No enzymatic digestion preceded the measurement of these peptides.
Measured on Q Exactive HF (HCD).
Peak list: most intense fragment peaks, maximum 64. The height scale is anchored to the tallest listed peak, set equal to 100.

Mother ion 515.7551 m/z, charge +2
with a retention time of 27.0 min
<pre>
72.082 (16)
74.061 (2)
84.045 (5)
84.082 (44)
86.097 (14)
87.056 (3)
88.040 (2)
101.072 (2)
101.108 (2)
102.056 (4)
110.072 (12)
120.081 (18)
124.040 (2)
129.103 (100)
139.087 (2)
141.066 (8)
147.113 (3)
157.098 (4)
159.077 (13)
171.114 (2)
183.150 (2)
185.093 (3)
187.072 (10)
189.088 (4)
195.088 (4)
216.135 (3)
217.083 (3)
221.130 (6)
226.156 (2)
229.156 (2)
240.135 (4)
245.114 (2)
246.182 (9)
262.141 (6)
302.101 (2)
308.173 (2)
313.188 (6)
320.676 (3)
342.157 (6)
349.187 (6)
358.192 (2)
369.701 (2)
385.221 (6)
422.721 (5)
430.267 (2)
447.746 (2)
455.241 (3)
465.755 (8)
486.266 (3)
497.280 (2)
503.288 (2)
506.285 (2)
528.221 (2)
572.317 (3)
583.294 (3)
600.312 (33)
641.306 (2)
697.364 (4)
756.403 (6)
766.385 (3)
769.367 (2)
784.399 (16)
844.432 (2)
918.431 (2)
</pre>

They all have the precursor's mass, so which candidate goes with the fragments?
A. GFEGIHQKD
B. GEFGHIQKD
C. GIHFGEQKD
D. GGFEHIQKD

The peptide is GEFGHIQKD (B).

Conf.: firm
Assigned peaks: 262.141 is y2, 503.288 is y4, 320.676 is y5 2+, 697.364 is y6, 349.187 is y6 2+, 844.432 is y7, 422.721 is y7 2+, 187.072 is b2, 528.221 is b5, 641.306 is b6, 769.367 is b7, 245.114 is y2-NH3, 159.077 is a2, 308.173 is int. GHI, 342.157 is int. FGH, 455.241 is int. FGHI, 84.045 is immonium E-H2O, 84.082 is immonium K-NH3, 86.097 is immonium L/I, 88.040 is immonium D, 101.072 is immonium Q, 101.108 is immonium K, 102.056 is immonium E, 110.072 is immonium H, 120.081 is immonium F
Another precursor seems to contribute: RLDTNPSKV, charge 2, m/z 515.29; its peaks: 246.182 is y2, 385.221 is b3, 430.267 is y4, 486.266 is b4, 600.312 is b5, 784.399 is b7